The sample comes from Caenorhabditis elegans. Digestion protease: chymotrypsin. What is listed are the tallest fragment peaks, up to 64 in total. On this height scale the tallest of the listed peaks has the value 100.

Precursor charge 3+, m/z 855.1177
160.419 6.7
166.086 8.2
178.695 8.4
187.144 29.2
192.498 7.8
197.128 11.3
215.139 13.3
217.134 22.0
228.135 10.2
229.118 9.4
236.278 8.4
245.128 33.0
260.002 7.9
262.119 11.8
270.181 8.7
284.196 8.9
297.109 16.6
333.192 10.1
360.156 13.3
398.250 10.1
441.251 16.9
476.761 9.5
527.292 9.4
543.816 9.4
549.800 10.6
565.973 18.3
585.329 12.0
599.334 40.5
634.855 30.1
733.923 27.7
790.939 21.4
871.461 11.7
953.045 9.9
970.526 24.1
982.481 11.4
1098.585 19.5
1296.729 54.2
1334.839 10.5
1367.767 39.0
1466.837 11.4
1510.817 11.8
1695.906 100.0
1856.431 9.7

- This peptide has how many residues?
  Length: 23 residues.

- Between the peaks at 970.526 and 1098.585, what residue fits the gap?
  The gap comes to 128.059. The residue that fits is glutamine (Q), residue mass 128.059.

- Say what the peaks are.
  297.109 y2+ +DY; 398.250 b4+; 527.292 b5+ +E; 871.461 b8+ +KDT; 970.526 b9+ +V; 1098.585 b10+ +Q; 549.800 b10++; 599.334 b11++ +V; 1296.729 b12+ +V; 1367.767 b13+ +A; 1466.837 b14+ +V; 733.923 b14++; 790.939 b15++ +N; 1695.906 b16+ +D; 476.761 b9-H2O++; 187.144 int(IT-CO); 197.128 int(IT-H2O); 215.139 int(IT); 217.134 int(PF-CO); 228.135 int(VQ); 229.118 int(VE); 245.128 int(PF); 270.181 int(VVA); 360.156 int(DPF)

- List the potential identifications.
  RAAVEKDTVQVVAVNDPFITIDY
Est. probability: 99%

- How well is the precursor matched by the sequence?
  Calculated m/z: 855.1183; error: -0.7 ppm.

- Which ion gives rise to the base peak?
  Ion: b16+. m/z: 1695.906. Corresponds to the first 16 residues (RAAVEKDTVQVVAVND), charge 1+.

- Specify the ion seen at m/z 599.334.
  mz=599.334; ion=b11++; description=the first 11 residues (RAAVEKDTVQV), charge 2+